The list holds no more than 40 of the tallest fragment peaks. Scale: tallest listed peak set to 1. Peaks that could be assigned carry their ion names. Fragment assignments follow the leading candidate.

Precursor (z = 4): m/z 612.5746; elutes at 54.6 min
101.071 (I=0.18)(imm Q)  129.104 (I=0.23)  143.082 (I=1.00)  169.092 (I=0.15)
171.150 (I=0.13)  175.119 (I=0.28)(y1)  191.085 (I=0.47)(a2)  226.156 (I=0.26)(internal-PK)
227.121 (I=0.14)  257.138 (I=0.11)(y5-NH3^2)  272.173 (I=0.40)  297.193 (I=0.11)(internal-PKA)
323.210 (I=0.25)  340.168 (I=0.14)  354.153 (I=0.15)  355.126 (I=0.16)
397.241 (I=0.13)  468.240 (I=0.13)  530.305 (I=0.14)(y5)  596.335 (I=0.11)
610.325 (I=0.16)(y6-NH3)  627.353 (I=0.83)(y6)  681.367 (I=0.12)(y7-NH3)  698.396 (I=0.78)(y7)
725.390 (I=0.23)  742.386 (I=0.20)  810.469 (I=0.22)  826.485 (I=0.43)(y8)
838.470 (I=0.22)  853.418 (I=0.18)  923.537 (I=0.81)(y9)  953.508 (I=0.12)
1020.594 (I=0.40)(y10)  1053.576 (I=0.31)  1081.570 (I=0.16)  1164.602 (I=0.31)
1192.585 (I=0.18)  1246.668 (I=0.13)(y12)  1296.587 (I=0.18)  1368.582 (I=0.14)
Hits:
#1 SMQGADLTQRLPEPPKAPANGLR (0.90)
Mods: none
Mass error: -2.4 ppm
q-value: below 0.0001
Protein's organism: Corynebacterium glutamicum
Observed mass: 2446.269 Da

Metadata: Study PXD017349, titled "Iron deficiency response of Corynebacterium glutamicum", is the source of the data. Species sampled: Corynebacterium glutamicum ATCC 13032. Recorded for this sample: strain: ATCC 13032; genotype: wild type; material: cells; medium: glucose minimal medium; time: late exponential phase; treatment: regular iron; dose: 36 µM iron. Proteolysis: trypsin. MS/MS acquired on TripleTOF 6600.